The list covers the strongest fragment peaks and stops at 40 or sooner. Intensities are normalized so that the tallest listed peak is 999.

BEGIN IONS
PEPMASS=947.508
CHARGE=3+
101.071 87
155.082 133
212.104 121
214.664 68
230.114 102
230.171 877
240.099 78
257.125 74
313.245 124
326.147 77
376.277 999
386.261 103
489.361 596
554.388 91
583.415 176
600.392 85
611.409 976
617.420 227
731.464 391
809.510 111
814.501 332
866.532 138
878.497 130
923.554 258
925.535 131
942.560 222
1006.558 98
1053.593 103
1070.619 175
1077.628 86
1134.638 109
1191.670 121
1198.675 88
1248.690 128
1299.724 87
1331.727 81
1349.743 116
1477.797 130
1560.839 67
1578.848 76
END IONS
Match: GPVK[+229.1629]PTGGPGGGGTQTQQQM[+15.9949]NQLK[+229.1629] - 0.99
Molecular formula: C114[13C]8H204N34[15N]2O39S
Explained intensity: 91%
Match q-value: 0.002
Protein: Probable ATP-dependent RNA helicase DDX6 (DDX6, P26196)
Residues: 23-46
Order not fixed by the main ion series: G1-P2, V3-K4, P5-T6, P9-G10
Ion assignments: 376.277 y1; 489.361 y2; 617.420 y3; 731.464 y4; 878.497 y5; 1006.558 y6; 155.082 b2; 611.409 b4; 809.510 b6; 866.532 b7; 923.554 b8; 1077.628 b10; 1191.670 b12; 1248.690 b13; 1349.743 b14; 1477.797 b15; 1578.848 b16; 600.392 y3-NH3; 814.501 y5-CH4SO; 942.560 y6-CH4SO; 1070.619 y7-CH4SO; 1198.675 y8-CH4SO; 1299.724 y9-CH4SO; 1331.727 b14-H2O; 1560.839 b16-H2O; 583.415 a4; 212.104 int GGP; 230.114 int TQ; 257.125 int QQ; 326.147 int PGGGG; 554.388 int PVK[+229.1629]; 101.071 immonium Q; 230.171 cleaved tag

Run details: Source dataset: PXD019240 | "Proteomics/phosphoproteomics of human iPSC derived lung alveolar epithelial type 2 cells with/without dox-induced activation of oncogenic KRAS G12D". Sampled organism(s): Homo sapiens. Recorded for this sample: strain: iPSC line with NKX2-1 GFP and SFTPC tdTomato reporters; material: iPSC-derived alveolar epithelial type 2 cells; genotype: doxycycline-inducible KRAS G12D in AAVS1; extract: whole proteome; tmt mix: doxycycline vs vehicle. The sample was digested using trypsin. Instrument = Q Exactive HF-X. Where isotope peaks gave a fragment's charge, it was converted to its singly charged m/z.